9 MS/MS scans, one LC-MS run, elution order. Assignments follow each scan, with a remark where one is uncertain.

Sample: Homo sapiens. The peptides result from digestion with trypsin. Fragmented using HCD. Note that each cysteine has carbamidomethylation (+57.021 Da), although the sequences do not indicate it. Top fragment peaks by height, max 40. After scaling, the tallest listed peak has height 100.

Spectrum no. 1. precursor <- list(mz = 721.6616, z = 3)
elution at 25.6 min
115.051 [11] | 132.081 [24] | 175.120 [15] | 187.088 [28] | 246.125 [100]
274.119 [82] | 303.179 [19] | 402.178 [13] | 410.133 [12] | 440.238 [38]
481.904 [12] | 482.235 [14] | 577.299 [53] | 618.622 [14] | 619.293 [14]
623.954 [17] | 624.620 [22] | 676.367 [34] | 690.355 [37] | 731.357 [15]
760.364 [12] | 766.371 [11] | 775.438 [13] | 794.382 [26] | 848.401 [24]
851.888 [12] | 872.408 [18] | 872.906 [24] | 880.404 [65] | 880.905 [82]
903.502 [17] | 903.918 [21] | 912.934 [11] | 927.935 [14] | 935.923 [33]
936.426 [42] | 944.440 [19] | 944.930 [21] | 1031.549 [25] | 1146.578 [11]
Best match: SWQGDGSPMAN[Deamidated]GAGAVVHHQR - moderate, 65%; SWQGDGSPMANGAGAVVHHQR as its M+1 isotope - very weak, 20%
From protein: Epsin-3 (EPN3, Q9H201)
Observed mass: 2161.963 Da
Fragment assignments (top candidate):
  175.120 y1
  246.125 a2
  274.119 b2
  303.179 y2
  402.178 b3
  440.238 y3
  577.299 y4
  676.367 y5
  775.438 y6
  872.408 y18-H2O^2
  872.906 y18-NH3^2
  903.502 y8
  936.426 y19-H2O^2
  1031.549 y10
  1146.578 y11

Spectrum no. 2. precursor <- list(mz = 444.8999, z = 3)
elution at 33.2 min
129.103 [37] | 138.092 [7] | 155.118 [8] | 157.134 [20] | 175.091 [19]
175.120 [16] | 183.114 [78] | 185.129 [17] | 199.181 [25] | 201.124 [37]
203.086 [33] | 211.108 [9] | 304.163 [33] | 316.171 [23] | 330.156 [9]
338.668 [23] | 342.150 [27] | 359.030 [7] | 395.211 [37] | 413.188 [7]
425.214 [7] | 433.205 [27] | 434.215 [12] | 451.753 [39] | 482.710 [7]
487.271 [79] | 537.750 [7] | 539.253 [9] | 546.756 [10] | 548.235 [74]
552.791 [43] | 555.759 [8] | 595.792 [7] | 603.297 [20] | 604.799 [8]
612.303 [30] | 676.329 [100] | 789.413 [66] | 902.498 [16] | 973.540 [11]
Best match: Q[Deamidated]VMALLKDEER - very strong, 99%
Mods: deamidation on Q1
Elemental formula: C56H97N15O20S
Calculated monoisotopic mass: 1331.6755 Da
From protein: Epsin-3 (EPN3, Q9H201)
Observed mass: 1331.678 Da
Fragment assignments:
  157.134 internal-AL-CO
  175.091 internal-MA-CO
  175.120 y1
  185.129 internal-AL
  201.124 a2
  203.086 internal-MA
  211.108 b2-H2O
  304.163 y2
  316.171 internal-MAL
  330.156 y5-NH3^2
  338.668 y5^2
  342.150 b3-H2O
  395.211 y6^2
  413.188 b4-H2O
  433.205 y3
  451.753 y7^2
  487.271 y8^2
  548.235 y4
  552.791 y9^2
  676.329 y5
  789.413 y6
  902.498 y7
  973.540 y8

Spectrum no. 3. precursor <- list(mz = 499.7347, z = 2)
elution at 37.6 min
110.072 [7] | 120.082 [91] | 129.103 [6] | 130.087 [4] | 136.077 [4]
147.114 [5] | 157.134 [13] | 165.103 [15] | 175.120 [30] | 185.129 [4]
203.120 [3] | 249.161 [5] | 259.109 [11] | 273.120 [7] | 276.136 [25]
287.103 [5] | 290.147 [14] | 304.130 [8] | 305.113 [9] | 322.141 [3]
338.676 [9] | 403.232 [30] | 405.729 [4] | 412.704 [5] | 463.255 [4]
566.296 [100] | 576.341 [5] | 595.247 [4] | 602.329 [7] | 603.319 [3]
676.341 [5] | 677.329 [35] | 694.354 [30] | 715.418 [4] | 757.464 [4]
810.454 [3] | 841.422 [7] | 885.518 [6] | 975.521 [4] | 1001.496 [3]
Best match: [Acetyl]-DFQYIDR - very strong, 99%
Mods: acetylation on the N-terminus
Elemental formula: C45H63N11O15
Calculated monoisotopic mass: 997.4505 Da
Observed mass: 997.455 Da
Fragment assignments:
  120.082 imm F
  136.077 imm Y
  175.120 y1
  273.120 y2-NH3
  276.136 internal-FQ
  287.103 b2-H2O
  290.147 y2
  305.113 b2
  338.676 y5-H2O^2
  403.232 y3
  412.704 y6-NH3^2
  566.296 y4
  676.341 y5-H2O
  677.329 y5-NH3
  694.354 y5
  841.422 y6

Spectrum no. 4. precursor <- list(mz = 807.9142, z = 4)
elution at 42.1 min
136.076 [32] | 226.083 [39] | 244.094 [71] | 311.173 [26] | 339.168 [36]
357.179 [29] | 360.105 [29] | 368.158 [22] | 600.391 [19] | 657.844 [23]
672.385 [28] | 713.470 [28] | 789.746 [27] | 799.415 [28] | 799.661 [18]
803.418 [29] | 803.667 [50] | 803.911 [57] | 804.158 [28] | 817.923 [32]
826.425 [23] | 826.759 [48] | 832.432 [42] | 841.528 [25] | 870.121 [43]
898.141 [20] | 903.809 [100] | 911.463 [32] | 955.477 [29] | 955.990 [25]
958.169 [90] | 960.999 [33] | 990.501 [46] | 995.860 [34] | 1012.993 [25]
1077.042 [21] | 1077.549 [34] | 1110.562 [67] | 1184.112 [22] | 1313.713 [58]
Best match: ENLYTIQTLKDFQYIDRDGKDQGVNVR - strong, 90%
Mods: none
Elemental formula: C141H222N40O47
Calculated monoisotopic mass: 3227.6211 Da
From protein: Epsin-3 (EPN3, Q9H201)
Observed mass: 3227.628 Da
Fragment assignments:
  136.076 imm Y
  226.083 b2-H2O
  244.094 b2
  339.168 b3-H2O
  357.179 b3
  672.385 y6
  789.746 y20^3
  803.418 prec-H2O^4
  803.667 prec-NH3^4
  803.911 prec-NH3^4 iso1
  804.158 prec-NH3^4 iso2
  817.923 y14^2
  832.432 y21^3
  870.121 y22^3
  903.809 y23^3
  955.477 y16^2
  958.169 y24^3
  995.860 y25^3
  1012.993 y17^2
  1077.042 y18^2
  1077.549 y18^2 iso1
  1184.112 y20^2

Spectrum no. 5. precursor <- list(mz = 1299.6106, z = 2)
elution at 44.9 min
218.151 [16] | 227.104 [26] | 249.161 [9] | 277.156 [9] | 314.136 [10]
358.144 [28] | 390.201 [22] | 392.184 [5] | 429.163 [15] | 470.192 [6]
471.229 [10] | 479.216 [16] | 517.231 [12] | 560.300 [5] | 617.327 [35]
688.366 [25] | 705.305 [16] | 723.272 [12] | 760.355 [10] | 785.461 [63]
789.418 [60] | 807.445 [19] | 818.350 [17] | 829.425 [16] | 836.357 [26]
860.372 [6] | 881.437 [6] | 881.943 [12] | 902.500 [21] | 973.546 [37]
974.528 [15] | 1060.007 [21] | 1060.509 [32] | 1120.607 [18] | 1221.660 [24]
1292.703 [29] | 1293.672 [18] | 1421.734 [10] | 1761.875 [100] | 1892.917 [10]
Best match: IYDSPEMPENEATFAITAGGIGDAK as its M+1 isotope - strong, 90%
Mods: none
Elemental formula: C113H173N27O41S
Calculated monoisotopic mass: 2596.2003 Da
From protein: Meiotic recombination protein DMC1/LIM15 homolog (DMC1, Q14565)
Observed mass: 2597.207 Da (M+1 peak)
Fragment assignments:
  218.151 y2
  227.104 internal-PE
  249.161 a2
  277.156 b2
  314.136 internal-SPE
  358.144 internal-PEM
  390.201 y4
  392.184 b3
  429.163 internal-DSPE
  470.192 internal-PENE
  479.216 b4
  560.300 y6
  617.327 y7
  688.366 y8
  705.305 b6
  789.418 y9
  818.350 b7-H2O
  836.357 b7
  881.437 y18^2
  881.943 y18^2 iso1
  902.500 y10
  973.546 y11
  1060.007 y21^2
  1060.509 y21^2 iso1
  1120.607 y12
  1221.660 y13
  1292.703 y14
  1421.734 y15
  1761.875 y18
  1892.917 y19

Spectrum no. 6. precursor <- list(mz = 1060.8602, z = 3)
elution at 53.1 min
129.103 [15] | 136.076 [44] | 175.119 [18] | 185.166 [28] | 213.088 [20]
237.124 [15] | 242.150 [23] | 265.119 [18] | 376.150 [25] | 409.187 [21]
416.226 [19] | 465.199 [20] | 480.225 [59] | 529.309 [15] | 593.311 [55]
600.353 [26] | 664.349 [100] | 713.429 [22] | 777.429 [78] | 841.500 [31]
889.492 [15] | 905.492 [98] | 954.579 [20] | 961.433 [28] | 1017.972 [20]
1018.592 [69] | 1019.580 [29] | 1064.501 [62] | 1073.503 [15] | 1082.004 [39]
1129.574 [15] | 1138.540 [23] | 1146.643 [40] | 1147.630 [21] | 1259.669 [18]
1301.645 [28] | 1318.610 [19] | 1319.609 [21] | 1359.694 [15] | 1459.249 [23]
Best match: YTSDLEQARPQTSGEEELQLQLALAM[Oxidation]SR - strong, 90%
Mods: oxidation on M26
Elemental formula: C133H218N38O50S
Calculated monoisotopic mass: 3179.5405 Da
From protein: Epsin-3 (EPN3, Q9H201)
Observed mass: 3179.559 Da
Fragment assignments:
  136.076 imm Y
  175.119 y1
  237.124 a2
  242.150 internal-LQ
  265.119 b2
  409.187 y3
  416.226 y4-CH4SO
  480.225 y4
  529.309 y5-CH4SO
  593.311 y5
  600.353 y6-CH4SO
  664.349 y6
  713.429 y7-CH4SO
  777.429 y7
  905.492 y8
  954.579 y9-CH4SO
  961.433 b17^2
  1017.972 b18^2
  1064.501 b9
  1082.004 b19^2
  1138.540 b20^2
  1146.643 y10

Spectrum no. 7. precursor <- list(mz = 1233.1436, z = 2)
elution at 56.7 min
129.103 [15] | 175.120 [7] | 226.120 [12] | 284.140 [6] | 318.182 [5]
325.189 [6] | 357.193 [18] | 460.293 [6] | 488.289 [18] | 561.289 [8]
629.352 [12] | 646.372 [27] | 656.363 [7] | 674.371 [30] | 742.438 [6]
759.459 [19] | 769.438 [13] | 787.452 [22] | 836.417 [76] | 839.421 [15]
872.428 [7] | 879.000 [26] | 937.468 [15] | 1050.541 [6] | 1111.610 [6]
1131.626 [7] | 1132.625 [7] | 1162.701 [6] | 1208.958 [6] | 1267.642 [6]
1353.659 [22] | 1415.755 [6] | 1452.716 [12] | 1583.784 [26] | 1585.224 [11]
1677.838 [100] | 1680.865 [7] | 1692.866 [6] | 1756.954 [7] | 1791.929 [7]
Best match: IWGLGFLPQVSTDLTPQTFSEK as its M+1 isotope - strong, 90%
Mods: none
Elemental formula: C115H174N26O34
Calculated monoisotopic mass: 2463.2686 Da
From protein: DnaJ homolog subfamily C member 10 (DNAJC10, Q8IXB1)
Observed mass: 2464.273 Da (M+1 peak)
Fragment assignments:
  129.103 y1-H2O
  226.120 internal-PQ
  318.182 internal-LGF
  325.189 internal-PQV
  357.193 b3
  646.372 a6
  656.363 b6-H2O
  674.371 b6
  759.459 a7
  769.438 b7-H2O
  787.452 b7
  836.417 y7
  839.421 y15^2
  937.468 y8
  1050.541 y9
  1353.659 y12
  1452.716 y13
  1677.838 y15

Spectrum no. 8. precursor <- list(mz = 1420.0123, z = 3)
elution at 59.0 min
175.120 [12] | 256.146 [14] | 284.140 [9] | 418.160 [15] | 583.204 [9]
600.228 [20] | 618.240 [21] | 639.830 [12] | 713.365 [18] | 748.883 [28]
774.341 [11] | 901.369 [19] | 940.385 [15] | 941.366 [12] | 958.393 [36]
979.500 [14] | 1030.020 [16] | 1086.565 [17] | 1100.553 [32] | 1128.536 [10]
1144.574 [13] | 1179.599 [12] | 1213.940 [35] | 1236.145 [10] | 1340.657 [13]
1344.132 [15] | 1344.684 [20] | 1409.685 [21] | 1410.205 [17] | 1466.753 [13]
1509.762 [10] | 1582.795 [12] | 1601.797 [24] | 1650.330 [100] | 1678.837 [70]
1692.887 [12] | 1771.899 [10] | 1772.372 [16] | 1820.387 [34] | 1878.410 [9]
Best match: EATSNDPWGPPSSLMSEIADLTFNTVAFTEVMGMLWRR as its M+1 isotope - strong, 90%
Mods: none
Elemental formula: C188H286N48O59S3
Calculated monoisotopic mass: 4256.0017 Da
From protein: Epsin-3 (EPN3, Q9H201)
Observed mass: 4257.015 Da (M+1 peak)
Fragment assignments:
  175.120 y1
  256.146 internal-PW-CO
  284.140 internal-PW
  418.160 internal-TSND
  600.228 b6-H2O
  618.240 b6
  639.830 y10^2
  713.365 y11^2
  748.883 y12^2
  901.369 b8
  940.385 b9-H2O
  941.366 b9-NH3
  958.393 b9
  979.500 y16^2
  1030.020 y17^2
  1086.565 y18^2
  1179.599 y20^2
  1236.145 y21^2
  1409.685 y24^2
  1509.762 y26^2
  1601.797 y28^2
  1650.330 y29^2
  1678.837 y30^2
  1771.899 y31^2
  1820.387 y32^2

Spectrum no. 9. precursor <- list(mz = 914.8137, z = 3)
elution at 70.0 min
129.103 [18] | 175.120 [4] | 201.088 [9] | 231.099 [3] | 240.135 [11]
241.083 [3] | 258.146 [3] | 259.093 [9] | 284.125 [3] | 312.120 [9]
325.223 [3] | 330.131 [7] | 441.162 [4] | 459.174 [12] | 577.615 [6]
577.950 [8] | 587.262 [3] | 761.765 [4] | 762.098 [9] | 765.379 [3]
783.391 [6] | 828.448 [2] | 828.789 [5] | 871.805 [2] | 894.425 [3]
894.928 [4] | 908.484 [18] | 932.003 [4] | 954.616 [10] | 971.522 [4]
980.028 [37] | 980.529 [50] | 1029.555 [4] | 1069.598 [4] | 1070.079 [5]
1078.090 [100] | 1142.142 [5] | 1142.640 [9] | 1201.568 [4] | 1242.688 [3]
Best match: EEAEKPVPPASHRDEDLQLQLALR as its M+1 isotope - strong, 90%
Mods: none
Elemental formula: C118H193N35O40
Calculated monoisotopic mass: 2740.4144 Da
From protein: Epsin-3 (EPN3, Q9H201)
Observed mass: 2741.419 Da (M+1 peak)
Fragment assignments:
  175.120 y1
  201.088 internal-EA
  231.099 a2
  240.135 internal-EK-H2O
  241.083 b2-H2O
  258.146 internal-EK
  259.093 b2
  312.120 b3-H2O
  325.223 internal-KPV
  330.131 b3
  441.162 b4-H2O
  459.174 b4
  765.379 b7-H2O
  783.391 b7
  894.425 b16^2
  894.928 b16^2 iso1
  908.484 prec-H2O^3
  954.616 y8
  971.522 y17-NH3^2
  980.028 y17^2
  980.529 y17^2 iso1
  1029.555 y18^2
  1078.090 y19^2
  1142.142 y20^2
  1142.640 y20^2 iso1